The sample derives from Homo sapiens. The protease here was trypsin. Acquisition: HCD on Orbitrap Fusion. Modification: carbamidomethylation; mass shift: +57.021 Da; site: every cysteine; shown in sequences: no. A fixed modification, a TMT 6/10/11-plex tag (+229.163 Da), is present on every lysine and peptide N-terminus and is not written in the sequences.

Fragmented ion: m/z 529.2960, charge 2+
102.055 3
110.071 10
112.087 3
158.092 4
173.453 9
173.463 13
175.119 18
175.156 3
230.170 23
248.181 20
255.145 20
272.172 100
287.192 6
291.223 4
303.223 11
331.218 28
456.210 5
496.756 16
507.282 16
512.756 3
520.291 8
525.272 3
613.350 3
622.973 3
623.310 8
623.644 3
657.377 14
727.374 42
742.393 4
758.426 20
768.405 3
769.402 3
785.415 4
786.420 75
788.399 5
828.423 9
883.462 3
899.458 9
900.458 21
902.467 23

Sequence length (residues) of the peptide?
7 amino acid residues.

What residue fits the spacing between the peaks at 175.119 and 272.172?
The observed gap, 97.053, agrees with the residue mass of proline (P), 97.053.

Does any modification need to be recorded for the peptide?
No, none to report.

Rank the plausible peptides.
TPTQEPR - fairly confident

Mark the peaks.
{"102.055": "imm(E)", "112.087": "imm(R-NH3)", "158.092": "y1-NH3", "175.119": "y1", "230.170": "cleaved tag", "255.145": "y2-NH3", "272.172": "y2", "303.223": "a1", "331.218": "b1", "456.210": "int PTQE", "520.291": "precursor-H2O++", "657.377": "b4", "727.374": "y6", "758.426": "a5", "768.405": "b5-H2O", "786.420": "b5"}